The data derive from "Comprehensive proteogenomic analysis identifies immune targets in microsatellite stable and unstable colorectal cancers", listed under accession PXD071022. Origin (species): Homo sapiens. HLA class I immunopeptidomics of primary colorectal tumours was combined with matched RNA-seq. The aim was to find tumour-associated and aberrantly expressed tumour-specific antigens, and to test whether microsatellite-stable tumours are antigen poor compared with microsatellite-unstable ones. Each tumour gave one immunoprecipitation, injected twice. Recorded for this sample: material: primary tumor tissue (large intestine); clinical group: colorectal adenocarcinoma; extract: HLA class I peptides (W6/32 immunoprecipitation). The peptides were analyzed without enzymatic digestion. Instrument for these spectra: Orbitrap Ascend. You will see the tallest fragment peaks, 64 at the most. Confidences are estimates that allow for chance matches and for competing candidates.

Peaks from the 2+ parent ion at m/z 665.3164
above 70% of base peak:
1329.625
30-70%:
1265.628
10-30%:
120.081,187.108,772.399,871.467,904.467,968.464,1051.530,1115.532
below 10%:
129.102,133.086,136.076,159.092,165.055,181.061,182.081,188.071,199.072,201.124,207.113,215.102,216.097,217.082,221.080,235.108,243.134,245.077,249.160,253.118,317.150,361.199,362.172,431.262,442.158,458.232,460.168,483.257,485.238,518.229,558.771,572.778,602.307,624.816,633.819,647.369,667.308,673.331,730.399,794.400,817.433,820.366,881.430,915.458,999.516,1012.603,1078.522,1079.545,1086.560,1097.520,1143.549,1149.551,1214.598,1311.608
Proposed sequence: DVFSSKGM(ox)TRW - 0.99
Calculated monoisotopic mass: 1328.6183 Da; Share of listed intensity explained: 58%; Protein: Ras association domain-containing protein 6 (RASSF6, Q6ZTQ3); Position in protein: 122-132; Organism: Homo sapiens; Neutral mass: 1328.618 Da
Peak annotations: imm(F) 120.081 | imm(W) 159.092 | a2 187.108 | b2 215.102 | y2 361.199 | b3 362.172 | b5-H2O 518.229 | y5-CH4SO 602.307 | y6-CH4SO 730.399 | y6 794.400 | y7-CH4SO 817.433 | y7 881.430 | y8-CH4SO 904.467 | y8 968.464 | y9-CH4SO 1051.530 | y9-H2O 1097.520 | y9 1115.532 | y10 1214.598 | parent 1329.625
Probable second peptide in the scan: DESQVVTRYAY (2+, m/z 665.82): y1 182.081 | b2 245.077 | y2 253.118 | b4 460.168 | y5 673.331 | y6 772.399 | y7 871.467 | b8 915.458 | b9 1078.522 | y9 1086.560 | b10 1149.551